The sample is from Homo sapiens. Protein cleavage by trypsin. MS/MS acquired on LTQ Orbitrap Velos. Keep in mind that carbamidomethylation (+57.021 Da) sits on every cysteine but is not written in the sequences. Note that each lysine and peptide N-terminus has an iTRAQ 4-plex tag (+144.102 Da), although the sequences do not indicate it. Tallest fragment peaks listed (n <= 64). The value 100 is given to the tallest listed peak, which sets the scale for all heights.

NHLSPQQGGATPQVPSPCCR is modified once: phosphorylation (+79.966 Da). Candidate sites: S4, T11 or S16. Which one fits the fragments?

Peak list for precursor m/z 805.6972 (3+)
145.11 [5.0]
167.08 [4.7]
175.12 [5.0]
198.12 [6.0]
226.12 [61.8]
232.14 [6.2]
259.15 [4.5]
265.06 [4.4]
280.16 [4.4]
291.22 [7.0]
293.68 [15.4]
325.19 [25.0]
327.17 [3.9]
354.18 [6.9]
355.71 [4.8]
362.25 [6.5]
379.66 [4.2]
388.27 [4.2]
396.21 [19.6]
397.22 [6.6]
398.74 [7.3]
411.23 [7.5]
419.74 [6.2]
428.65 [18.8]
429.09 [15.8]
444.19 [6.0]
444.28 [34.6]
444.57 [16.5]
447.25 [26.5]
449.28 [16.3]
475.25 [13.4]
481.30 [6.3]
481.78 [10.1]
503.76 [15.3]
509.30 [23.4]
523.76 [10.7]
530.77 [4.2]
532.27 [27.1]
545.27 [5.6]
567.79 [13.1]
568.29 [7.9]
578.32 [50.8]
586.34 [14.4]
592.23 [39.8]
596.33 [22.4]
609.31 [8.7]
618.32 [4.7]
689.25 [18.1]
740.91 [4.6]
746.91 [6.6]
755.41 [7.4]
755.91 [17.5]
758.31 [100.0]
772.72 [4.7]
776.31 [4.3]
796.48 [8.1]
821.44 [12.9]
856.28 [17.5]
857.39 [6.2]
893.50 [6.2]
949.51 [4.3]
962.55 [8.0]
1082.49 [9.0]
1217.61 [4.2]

The modification sits at S16, so the peptide is NHLSPQQGGATPQVPS[+79.9663]PCCR. For y6^2 at 428.65, b11^2 at 618.32 and y6 at 856.28, S16 gives a match and placement on T11 gives none. y6^2 at 428.65, b9^2 at 532.27 and b4 at 596.33: consistent with S16, not with S4.

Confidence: 99%
Labelled peaks:
145.11: tag ion
175.12: y1
198.12: internal PQ-CO
226.12: internal PQ
259.15: b1
265.06: internal PS[+79.9663]
325.19: internal PQV
327.17: internal TPQ
354.18: internal PQQ
379.66: y6-H3PO4^2
396.21: b2
411.23: b6^2
428.65: y6^2
475.25: b7^2
481.30: a3
503.76: b8^2
509.30: b3
523.76: b9-NH3^2
532.27: b9^2
567.79: b10^2
568.29: b10^2 iso1
578.32: b4-H2O
592.23: y4
596.33: b4
609.31: b11-H2O^2
618.32: b11^2
758.31: y6-H3PO4
821.44: b6
856.28: y6
1082.49: y9-H3PO4
1217.61: b11-H2O